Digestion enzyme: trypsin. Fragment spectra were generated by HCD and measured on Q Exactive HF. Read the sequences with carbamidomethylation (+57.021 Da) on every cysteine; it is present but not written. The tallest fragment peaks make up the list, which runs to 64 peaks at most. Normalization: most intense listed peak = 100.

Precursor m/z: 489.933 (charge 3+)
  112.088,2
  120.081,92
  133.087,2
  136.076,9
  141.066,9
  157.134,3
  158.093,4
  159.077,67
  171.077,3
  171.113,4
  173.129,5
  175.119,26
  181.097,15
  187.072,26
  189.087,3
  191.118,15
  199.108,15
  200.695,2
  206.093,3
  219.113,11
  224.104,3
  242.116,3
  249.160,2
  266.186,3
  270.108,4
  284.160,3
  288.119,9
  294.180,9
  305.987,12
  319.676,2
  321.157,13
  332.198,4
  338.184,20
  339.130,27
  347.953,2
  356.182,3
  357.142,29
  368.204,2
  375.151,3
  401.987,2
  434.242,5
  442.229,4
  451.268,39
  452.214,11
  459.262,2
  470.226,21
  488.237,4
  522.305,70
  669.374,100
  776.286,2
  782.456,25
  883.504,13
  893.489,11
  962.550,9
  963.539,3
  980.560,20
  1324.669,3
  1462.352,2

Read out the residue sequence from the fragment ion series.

The precursor at m/z 489.933 with charge 3+ has a neutral mass of 1466.777 Da.

The y series is read from the C-terminus and starts from water plus a proton (19.018):
y1 175.119: +156.101 = R
y2 338.184: +163.065 = Y
y3 451.268: +113.084 = L/I
y4 522.305: +71.037 = A
y5 669.374: +147.069 = F
y6 782.456: +113.082 = L/I
y7 883.504: +101.048 = T
y8 980.560: +97.056 = P
Final y -> MH+: 487.22 = an unread stretch

With a proton (1.007) as the starting point, the b ladder from the N-terminus reads:
b? 187.072: +186.065 = possibly W, or A + D, or E + G (order not shown)
b? 288.119: +101.047 = T
b? 375.151: +87.032 = S
b? 488.237: +113.086 = L/I

These steps get as far as (186.065 Da)TSLPTLFALYR, leaving the gaps open. L = Leu or Ile.

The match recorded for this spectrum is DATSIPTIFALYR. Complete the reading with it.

186.065 Da is DA, whose residues add up to 186.064.
The peptide's calculated mass is 1466.777 Da.

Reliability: very strong, 99%
Peak assignments: imm. R-NH3 (112.088), imm. F (120.081), imm. Y (136.076), y1-NH3+ (158.093), a2+ (159.077), internal-TS-H2O (171.077), internal-PT-CO (171.113), y1+ (175.119), internal-PT-H2O (181.097), b2+ (187.072), internal-TS (189.087), internal-FA-CO (191.118), internal-PT (199.108), internal-FA (219.113), b3-H2O+ (270.108), b3+ (288.119), y2-NH3+ (321.157), internal-IFA (332.198), y2+ (338.184), b4-H2O+ (357.142), b4+ (375.151), y3-NH3+ (434.242), y3+ (451.268), internal-PTIF (459.262), b5-H2O+ (470.226), b5+ (488.237), y4+ (522.305), y5+ (669.374), y6+ (782.456), y7+ (883.504), y8-H2O+ (962.550), y8-NH3+ (963.539), y8+ (980.560)